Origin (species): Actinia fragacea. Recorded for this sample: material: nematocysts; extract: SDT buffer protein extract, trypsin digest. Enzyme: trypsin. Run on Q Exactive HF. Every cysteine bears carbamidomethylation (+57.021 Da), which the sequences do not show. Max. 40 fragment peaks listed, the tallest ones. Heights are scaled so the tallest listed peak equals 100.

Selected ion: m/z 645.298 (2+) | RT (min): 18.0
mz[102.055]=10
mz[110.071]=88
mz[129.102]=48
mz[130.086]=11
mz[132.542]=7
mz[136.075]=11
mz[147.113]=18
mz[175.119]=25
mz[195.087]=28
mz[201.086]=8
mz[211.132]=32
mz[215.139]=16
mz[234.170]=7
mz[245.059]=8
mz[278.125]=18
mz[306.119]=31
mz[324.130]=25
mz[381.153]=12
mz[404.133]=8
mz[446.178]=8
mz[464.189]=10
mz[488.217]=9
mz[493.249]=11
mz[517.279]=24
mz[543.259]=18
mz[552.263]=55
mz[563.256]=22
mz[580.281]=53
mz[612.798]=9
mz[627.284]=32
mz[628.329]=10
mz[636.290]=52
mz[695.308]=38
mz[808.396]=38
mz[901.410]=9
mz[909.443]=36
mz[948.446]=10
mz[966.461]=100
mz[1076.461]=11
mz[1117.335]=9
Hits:
#1 EGHGTIDSGNFR 99%
Protein: Myosin-2 essential light chain-like (LOC116306524, A0A6P8J4P7)
Residues: 94-105
Precursor neutral mass: 1288.581 Da
Fragment annotation:
m/z 102.055: a1
m/z 110.071: imm H
m/z 175.119: y1
m/z 195.087: GH internal
m/z 215.139: TI internal
m/z 306.119: b3-H2O
m/z 324.130: b3
m/z 381.153: b4
m/z 464.189: b5-H2O
m/z 493.249: y4
m/z 543.259: y10-H2O^2
m/z 552.263: y10^2
m/z 563.256: y5-NH3
m/z 580.281: y5
m/z 636.290: precursor-H2O^2
m/z 695.308: y6
m/z 808.396: y7
m/z 909.443: y8
m/z 948.446: y9-H2O
m/z 966.461: y9